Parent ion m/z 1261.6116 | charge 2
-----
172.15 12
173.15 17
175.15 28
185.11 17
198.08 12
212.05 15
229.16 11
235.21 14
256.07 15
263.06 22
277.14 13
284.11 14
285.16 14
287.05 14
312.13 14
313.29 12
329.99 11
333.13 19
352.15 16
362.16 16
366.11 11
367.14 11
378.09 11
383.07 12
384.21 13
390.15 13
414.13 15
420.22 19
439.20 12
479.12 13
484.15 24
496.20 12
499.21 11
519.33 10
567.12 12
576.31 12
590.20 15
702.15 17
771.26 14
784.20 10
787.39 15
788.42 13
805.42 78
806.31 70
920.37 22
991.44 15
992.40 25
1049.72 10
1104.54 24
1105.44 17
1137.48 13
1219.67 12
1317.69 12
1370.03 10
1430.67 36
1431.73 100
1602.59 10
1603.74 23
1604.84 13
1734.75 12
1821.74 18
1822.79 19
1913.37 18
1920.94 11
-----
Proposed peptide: NGGTATTVSMGN[+0.9840]GGVLLADSGAAVSGTR (40%) / none of these (60%)
Observed mass: 2521.209 Da
Peak annotations:
m/z 172.15: b2
m/z 175.15: y1
m/z 212.05: b3-17
m/z 229.16: b3
m/z 312.13: b4-18
m/z 329.99: b4
m/z 333.13: y3
m/z 383.07: b5-18
m/z 384.21: b5-17
m/z 420.22: y4
m/z 484.15: b6-18
m/z 519.33: y5
m/z 590.20: y6
m/z 771.26: b9-18
m/z 787.39: y9-18
m/z 805.42: y9
m/z 920.37: y10 or b10
m/z 991.44: y11
m/z 1104.54: y12
m/z 1105.44: y12 13C
m/z 1430.67: y16
m/z 1602.59: b18 or y18

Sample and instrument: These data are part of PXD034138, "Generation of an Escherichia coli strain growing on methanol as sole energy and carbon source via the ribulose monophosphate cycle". Species of origin: Escherichia coli. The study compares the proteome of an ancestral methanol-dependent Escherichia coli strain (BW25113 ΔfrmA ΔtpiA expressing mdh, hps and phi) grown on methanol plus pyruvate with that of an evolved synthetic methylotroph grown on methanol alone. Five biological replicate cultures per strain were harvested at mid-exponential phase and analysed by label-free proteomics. Conditions of this sample: material: cells. Peptides were produced with trypsin as the protease. Which instrument? Orbitrap Fusion Lumos. Fragment masses are of low resolution, good to about 0.5 m/z.